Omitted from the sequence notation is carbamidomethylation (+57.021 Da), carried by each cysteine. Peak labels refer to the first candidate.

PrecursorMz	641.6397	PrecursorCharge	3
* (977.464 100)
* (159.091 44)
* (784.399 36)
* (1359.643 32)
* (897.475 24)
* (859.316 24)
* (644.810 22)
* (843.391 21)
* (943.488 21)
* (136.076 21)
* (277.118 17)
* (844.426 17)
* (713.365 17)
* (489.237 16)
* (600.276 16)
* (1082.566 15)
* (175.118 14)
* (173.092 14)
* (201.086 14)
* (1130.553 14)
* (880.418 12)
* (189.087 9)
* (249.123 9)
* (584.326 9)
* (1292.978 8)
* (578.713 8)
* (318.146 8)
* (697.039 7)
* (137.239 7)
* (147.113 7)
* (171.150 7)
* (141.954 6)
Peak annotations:
| m/z | ion |
|---|---|
| 175.118 | y1 +R |
| 843.391 | y6 |
| 1130.553 | y9 +STV |
| 644.810 | y11^2 +GT |
| 1359.643 | y12 +A |
| 189.087 | b2 +ST |
| 880.418 | b9 |
| 318.146 | b3-H2O |
| 159.091 | W immonium |
Proposed peptides:
- STFEVAGTSTVHDWVMR - fairly confident
Formula: C84H127N23O27S | Mass error: -1.0 ppm | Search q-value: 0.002

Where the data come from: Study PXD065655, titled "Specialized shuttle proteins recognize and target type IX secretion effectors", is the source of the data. The analysed material came from Flavobacterium johnsoniae. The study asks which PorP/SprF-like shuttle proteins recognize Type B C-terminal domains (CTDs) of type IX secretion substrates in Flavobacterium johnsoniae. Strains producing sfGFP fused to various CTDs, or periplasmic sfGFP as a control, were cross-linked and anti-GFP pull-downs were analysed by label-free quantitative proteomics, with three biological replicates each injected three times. Recorded for this sample: strain: CJ1827 (streptomycin-resistant derivative of ATCC 17061); material: cell lysate; medium: Casitone Yeast Extract (CYE); extract: anti-GFP co-immunoprecipitation after DSSO cross-linking. Digestion: trypsin. Data were collected on Q Exactive Plus. Charge deconvolution was applied to those fragments whose charge was readable.